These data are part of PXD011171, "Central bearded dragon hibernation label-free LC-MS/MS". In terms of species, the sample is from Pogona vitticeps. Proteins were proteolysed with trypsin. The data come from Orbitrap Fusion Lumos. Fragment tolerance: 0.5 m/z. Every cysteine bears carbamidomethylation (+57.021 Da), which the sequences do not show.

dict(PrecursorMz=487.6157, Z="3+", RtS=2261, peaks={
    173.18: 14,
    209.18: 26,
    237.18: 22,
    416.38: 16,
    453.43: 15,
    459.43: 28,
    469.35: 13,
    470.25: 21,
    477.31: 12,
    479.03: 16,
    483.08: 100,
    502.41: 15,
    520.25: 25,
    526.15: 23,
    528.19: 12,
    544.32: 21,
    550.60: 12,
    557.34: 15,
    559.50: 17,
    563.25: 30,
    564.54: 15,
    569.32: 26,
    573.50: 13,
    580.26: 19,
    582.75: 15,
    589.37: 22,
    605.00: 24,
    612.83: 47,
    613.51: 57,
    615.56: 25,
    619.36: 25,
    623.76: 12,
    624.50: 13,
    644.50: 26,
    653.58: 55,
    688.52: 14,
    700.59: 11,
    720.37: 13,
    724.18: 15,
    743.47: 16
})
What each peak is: 209.18 -> a(2) | 237.18 -> b(2) | 479.03 -> y(8)++ | 502.41 -> y(4) | 564.54 -> y(11)++ | 612.83 -> y(12)++ | 615.56 -> y(5) | 619.36 -> b(7) | 743.47 -> y(6)
Possible sequences:
  HVPGGGNVQILNKK 0.99
Modified residues: none | Elemental formula: C64H109N21O18 | Theoretical neutral mass: 1459.8259 Da | Precursor error: -0.5 ppm | Intensity explained: 22% | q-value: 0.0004 | Species: Pogona vitticeps | Observed mass: 1459.825 Da | Order not fixed by the main ion series: H1-V2, L11-K14